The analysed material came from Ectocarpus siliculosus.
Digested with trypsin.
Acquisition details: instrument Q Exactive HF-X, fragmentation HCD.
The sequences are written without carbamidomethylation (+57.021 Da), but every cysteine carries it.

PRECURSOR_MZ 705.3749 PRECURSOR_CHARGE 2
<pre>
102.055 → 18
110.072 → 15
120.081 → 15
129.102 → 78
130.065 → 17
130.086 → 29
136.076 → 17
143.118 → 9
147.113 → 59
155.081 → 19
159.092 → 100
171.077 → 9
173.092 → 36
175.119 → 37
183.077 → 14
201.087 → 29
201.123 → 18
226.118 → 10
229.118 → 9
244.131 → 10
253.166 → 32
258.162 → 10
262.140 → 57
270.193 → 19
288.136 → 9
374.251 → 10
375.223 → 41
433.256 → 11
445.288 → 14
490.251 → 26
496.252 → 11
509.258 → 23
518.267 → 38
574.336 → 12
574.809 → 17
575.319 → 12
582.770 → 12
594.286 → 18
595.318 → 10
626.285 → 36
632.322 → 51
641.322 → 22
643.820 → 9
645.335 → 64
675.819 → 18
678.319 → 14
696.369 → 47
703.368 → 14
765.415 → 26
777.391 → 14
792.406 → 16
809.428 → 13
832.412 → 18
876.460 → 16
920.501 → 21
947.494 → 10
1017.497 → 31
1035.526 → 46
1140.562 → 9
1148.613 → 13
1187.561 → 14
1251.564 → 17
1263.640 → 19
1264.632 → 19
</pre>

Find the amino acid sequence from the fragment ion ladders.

From precursor m/z 705.3749 and charge 2+, the neutral mass comes to 1408.735 Da.

y ladder, starting at 19.018 for water plus a proton, read from the C-terminus:
y1 147.113: +128.095 = K
y2 262.140: +115.027 = D
y3 375.223: +113.083 = L/I
y4 490.251: +115.028 = D
y6 765.415: +275.164 = a gap that fits F + K (order open)
y ion 1140.562: +375.147 = an unassigned stretch
From the final y ion to the full peptide (MH+): 269.18 = a gap that fits L/I + R (order open)

b ions, from the N-terminus, starting at a proton (1.007):
b2 270.193: +269.186 = a gap that fits L/I + R (order open)
b3 433.256: +163.063 = Y
b5 645.335: +212.079 = a gap that fits D + P (order open)
b6 792.406: +147.071 = F
b7 920.501: +128.095 = K
b8 1035.526: +115.025 = D
b9 1148.613: +113.087 = L/I
b10 1263.640: +115.027 = D
How far from the last b ion to MH+ minus water? 128.09 = K

Putting the steps together: <gap 269.186>Y<gap 212.079>FKDLDK. This is not a full sequence. L is written for L/I.

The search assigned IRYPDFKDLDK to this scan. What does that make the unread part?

IR weighs 269.185, for the gap of 269.186.
PD weighs 212.080, for the gap of 212.079.
Peptide mass: 1408.735 Da (calculated).

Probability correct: 99%
Ions assigned:
mz,ion
120.081,Imm-F
129.102,y1-H2O
130.086,y1-NH3
136.076,Imm-Y
147.113,y1
201.123,internal DL-CO
229.118,internal DL
244.131,y2-H2O
253.166,b2-NH3
262.140,y2
270.193,b2
375.223,y3
433.256,b3
490.251,y4
509.258,b8-H2O^2+
518.267,b8^2+
574.809,b9^2+
632.322,b10^2+
645.335,b5
696.369,precursor-H2O^2+
765.415,y6
792.406,b6
920.501,b7
1035.526,b8
1140.562,y9
1148.613,b9
1263.640,b10
Likely interfering peptide: EAVTGTHVVATDTWVSM(+15.99)GQEEEAAKR/4 at m/z 705.34, with y1 175.119, b2 201.087, y3 374.251, y4 445.288, y5 574.336, y7 832.412, y9 1017.497, y11 1251.564